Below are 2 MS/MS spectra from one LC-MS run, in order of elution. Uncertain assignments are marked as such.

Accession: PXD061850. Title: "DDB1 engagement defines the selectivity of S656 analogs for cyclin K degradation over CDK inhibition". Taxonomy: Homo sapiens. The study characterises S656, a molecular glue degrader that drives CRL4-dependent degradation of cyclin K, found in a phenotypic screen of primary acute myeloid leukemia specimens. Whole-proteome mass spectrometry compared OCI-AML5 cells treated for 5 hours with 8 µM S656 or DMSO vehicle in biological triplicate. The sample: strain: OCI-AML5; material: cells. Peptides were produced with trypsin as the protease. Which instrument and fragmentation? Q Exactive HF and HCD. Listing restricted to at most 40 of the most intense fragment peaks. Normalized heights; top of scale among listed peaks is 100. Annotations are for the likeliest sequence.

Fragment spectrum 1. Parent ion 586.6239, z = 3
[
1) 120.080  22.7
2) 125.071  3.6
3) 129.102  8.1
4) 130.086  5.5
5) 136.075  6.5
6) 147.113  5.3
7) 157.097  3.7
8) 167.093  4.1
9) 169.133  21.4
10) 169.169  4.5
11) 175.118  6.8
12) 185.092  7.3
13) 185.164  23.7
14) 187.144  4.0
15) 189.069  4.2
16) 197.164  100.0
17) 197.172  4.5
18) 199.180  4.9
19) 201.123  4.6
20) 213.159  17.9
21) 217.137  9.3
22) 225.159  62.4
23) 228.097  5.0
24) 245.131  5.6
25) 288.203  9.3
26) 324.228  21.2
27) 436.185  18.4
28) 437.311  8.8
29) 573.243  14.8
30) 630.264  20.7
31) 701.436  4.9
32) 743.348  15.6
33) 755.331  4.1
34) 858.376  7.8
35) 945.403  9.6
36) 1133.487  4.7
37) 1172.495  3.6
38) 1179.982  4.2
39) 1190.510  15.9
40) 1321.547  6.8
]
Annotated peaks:
y1 +K 147.113
y3 +C[Carbamidomethyl]E 436.185
y4 +H 573.243
y5 +G 630.264
y6 +L 743.348
y7 +D 858.376
y8 +S 945.403
y10 +ST 1133.487
y11 +G 1190.510
y12 +M 1321.547
b2 +[Delta:H(2)C(2)]-VV 225.159
b3 +V 324.228
b4 +L 437.311
y1-H2O 129.102
y1-NH3 130.086
y11-H2O 1172.495
a2 197.164
int(VL-CO) 185.164
int(MG) 189.069
int(VL) 213.159
int(LM-CO) 217.137
int(LM) 245.131
Peptide: [Delta:H(2)C(2)]-VVVLMGSTSDLGHC[Carbamidomethyl]EK
Estimated confidence: 0.85
Other possibilities: other, 0.15
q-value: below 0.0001

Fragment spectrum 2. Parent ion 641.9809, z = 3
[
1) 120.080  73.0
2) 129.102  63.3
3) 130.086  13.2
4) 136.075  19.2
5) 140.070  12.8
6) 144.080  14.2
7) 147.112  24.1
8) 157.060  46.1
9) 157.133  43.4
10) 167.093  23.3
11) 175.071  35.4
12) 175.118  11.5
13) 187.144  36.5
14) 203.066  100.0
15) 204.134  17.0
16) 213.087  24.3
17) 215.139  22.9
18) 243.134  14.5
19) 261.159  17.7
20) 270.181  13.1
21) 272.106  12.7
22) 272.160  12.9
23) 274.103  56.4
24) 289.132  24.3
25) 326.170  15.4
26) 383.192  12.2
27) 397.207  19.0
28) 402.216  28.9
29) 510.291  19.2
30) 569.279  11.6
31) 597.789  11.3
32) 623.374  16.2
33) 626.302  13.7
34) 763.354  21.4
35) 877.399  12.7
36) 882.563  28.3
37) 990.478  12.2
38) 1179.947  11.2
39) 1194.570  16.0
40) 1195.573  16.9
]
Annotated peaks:
y1 +K 147.112
y5 763.354
y6 +N 877.399
y7 +L 990.478
y8++ +F 569.279
y9 +G 1194.570
y9++ 597.789
b2 +SD 203.066
b3 +A 274.103
y1-H2O 129.102
y1-NH3 130.086
a2 175.071
int(TL-CO) 187.144
int(TL) 215.139
int(LE) 243.134
int(FL) 261.159
int(TLG) 272.160
F immonium 120.080
Y immonium 136.075
y9 iso1 1195.573
Peptide: SDALETLGFLNHYQM[Carbamidomethyl]K
Estimated confidence: 0.35
Other possibilities: SDALETLGFLNH[Carbamidomethyl]YQMK, 0.35; other, 0.30
Too few site-determining ions to place the modification firmly.